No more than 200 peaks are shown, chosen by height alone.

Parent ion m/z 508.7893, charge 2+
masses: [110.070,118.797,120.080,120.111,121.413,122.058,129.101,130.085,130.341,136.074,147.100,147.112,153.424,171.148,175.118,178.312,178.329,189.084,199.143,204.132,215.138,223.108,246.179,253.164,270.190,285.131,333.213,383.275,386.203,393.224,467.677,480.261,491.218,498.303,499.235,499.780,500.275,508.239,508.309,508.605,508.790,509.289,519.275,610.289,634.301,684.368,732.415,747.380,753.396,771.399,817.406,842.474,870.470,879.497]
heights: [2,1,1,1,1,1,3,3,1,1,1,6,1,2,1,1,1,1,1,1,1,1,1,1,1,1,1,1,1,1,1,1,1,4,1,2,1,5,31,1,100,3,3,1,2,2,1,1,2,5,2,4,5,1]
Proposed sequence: IRIDGESVK
Probability: 0.99
Runners-up: nothing close
Chemical formula: C43H77N13O15
Theoretical neutral mass: 1015.5662 Da
Precursor mass error: -2.1 ppm
Matched intensity: 70%
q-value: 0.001
Precursor neutral mass: 1015.564 Da
Ion assignments: 129.10 y_1-H2O; 130.09 y_1-NH3; 147.11 y_1; 246.18 y_2; 253.16 b_2-NH3; 270.19 b_2; 333.21 y_3; 383.28 b_3; 386.20 b_7^2; 498.30 b_4; 499.78 p-H2O^2; 508.79 p^2; 509.29 p^2 iso1; 519.28 y_5; 634.30 y_6; 684.37 b_6; 747.38 y_7; 753.40 b_7-H2O; 771.40 b_7; 842.47 a_8; 870.47 b_8

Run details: Species listed for the study: Yarrowia lipolytica and Rhodotorula toruloides. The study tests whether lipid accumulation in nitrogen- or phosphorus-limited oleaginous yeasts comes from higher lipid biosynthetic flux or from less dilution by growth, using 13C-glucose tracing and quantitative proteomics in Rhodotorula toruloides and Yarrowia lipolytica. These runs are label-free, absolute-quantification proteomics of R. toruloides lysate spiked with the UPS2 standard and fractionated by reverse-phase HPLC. The sample: strain: IFO0880; material: cells; method: label-free data-dependent acquisition, Orbitrap Fusion Lumos. The peptides result from digestion with trypsin. Fragmentation method: HCD.